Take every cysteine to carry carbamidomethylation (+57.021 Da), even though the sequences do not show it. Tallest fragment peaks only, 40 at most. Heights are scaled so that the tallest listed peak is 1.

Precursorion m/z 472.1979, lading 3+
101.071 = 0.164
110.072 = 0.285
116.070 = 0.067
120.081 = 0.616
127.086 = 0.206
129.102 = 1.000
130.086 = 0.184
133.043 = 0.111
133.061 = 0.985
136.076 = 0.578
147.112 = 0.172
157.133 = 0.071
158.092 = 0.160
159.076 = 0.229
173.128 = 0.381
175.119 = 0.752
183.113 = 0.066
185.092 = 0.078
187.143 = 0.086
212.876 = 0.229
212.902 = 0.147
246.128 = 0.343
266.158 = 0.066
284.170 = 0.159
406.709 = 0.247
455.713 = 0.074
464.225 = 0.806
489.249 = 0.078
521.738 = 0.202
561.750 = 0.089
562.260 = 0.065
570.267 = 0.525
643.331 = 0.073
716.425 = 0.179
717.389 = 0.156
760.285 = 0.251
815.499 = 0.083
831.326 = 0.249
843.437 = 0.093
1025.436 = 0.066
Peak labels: immonium F (120.081), immonium C(cam) (133.043), immonium Y (136.076), y1-NH3 (158.092), y1 (175.119), y6 2+ (406.709), y7-NH3 2+ (455.713), y7 2+ (464.225), y8 2+ (521.738), y9-NH3 2+ (561.750), y9 2+ (570.267), y8-NH3 (1025.436)
Rank 1: DCPDDRNYGFR, probability 99%
Modifications: only the fixed ones; Error: -0.9 ppm; Explained intensity: 41%; Bond coverage: 5 of 10; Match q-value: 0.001; Protein match: Uncharacterized protein (DPMN_009549, A0A9D4RYB1); Stretches of unproven order: D1-C2, R6-F10

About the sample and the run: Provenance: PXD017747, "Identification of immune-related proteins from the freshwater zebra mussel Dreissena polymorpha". Species sampled: Dreissena polymorpha. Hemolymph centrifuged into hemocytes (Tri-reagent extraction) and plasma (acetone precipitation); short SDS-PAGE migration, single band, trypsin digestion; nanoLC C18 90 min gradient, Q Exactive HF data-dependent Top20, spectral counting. Protein digestion was performed with trypsin. For these measurements the instrument was Q Exactive HF.